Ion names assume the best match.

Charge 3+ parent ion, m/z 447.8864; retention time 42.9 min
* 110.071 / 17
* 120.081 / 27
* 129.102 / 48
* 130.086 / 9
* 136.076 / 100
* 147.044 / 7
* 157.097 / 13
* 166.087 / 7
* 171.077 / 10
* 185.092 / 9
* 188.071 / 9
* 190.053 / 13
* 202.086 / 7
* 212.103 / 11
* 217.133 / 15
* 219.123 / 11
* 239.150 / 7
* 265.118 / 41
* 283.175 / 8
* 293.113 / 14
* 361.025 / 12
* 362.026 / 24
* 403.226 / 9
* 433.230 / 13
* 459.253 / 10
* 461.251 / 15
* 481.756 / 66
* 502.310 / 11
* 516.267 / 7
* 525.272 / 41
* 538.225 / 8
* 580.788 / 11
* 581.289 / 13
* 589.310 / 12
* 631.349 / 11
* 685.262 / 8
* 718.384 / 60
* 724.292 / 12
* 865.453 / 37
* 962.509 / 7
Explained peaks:
Imm-Y	136.08
y8++	481.76
y6	718.38
y9++	525.27
a2	265.12
y7	865.45
Imm-F	120.08
b2	293.11
y7++	433.23
SP-CO internal	157.10
y10-H2O++ M+1	581.29
y4	502.31
y10-H2O++	580.79
y5	631.35
SP internal	185.09
y8	962.51
y9-H2O++	516.27
Rank 1: YESPFSEQKRA (near certain, 99%)
PTMs: none | Monoisotopic mass: 1340.6361 Da | Precursor error: +1.0 ppm | Cleavages seen: 6 of 10 | Protein: Glycine dehydrogenase (decarboxylating), mitochondrial (GLDC, P23378) | Location: 1008-1018 | Neutral mass: 1340.637 Da | Stretches of unproven order: Y1-E2, Q8-A11

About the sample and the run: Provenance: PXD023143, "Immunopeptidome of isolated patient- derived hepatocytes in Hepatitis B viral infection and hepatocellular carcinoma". Taxon: Homo sapiens. Conditions of this sample: extract: HLA-I bound peptides (immunoprecipitation). Protease treatment was omitted before the peptides were measured. Fragmentation was carried out by HCD, with Orbitrap Fusion Lumos as the instrument.